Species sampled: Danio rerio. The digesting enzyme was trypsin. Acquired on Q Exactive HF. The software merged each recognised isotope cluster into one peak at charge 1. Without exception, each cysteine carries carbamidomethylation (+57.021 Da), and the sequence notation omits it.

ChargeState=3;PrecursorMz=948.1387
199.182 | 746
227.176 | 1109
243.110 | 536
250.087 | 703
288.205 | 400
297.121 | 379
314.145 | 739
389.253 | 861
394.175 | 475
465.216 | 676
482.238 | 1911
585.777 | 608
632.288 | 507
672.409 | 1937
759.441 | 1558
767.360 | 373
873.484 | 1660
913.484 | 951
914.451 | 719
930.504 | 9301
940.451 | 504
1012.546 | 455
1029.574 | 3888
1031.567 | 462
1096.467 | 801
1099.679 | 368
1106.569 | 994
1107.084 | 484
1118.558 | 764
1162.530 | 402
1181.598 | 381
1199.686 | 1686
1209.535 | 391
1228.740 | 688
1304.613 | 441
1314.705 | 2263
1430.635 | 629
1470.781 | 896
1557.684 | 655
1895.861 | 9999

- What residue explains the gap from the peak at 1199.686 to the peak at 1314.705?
  Subtraction gives 115.019, which matches the residue mass of aspartate (D) (115.027).

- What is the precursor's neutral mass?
  That works out to 2841.394 Da: (m/z − 1.00728) × 3.

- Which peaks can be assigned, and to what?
  288.205 -> y2, 389.253 -> y3, 672.409 -> y6, 759.441 -> y7, 873.484 -> y8, 930.504 -> y9, 1029.574 -> y10, 1199.686 -> y12, 1314.705 -> y13, 243.110 -> b2, 314.145 -> b3, 482.238 -> b5, 767.360 -> b8, 913.484 -> y9-NH3, 1012.546 -> y10-NH3, 297.121 -> b3-NH3, 394.175 -> b4-NH3, 465.216 -> b5-NH3, 632.288 -> internal PGMFAQ

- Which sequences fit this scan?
  QNAPAPGMFAQGMAGVDGLVGNSPSVTIR
Estimated probability: 99%

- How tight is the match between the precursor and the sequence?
  From the calculated m/z, 948.1373, an error of +1.4 ppm follows.

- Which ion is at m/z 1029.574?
  The ion y10 accounts for m/z 1029.574: the last 10 residues (VGNSPSVTIR), charge 1+.

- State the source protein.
  Alpha-2-macroglobulin precursor (a2m2d, A0AB13A9Y3), residues 695 to 723.

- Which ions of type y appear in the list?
  y2, y3, y6, y7, y8, y9, y10, y12 and y13.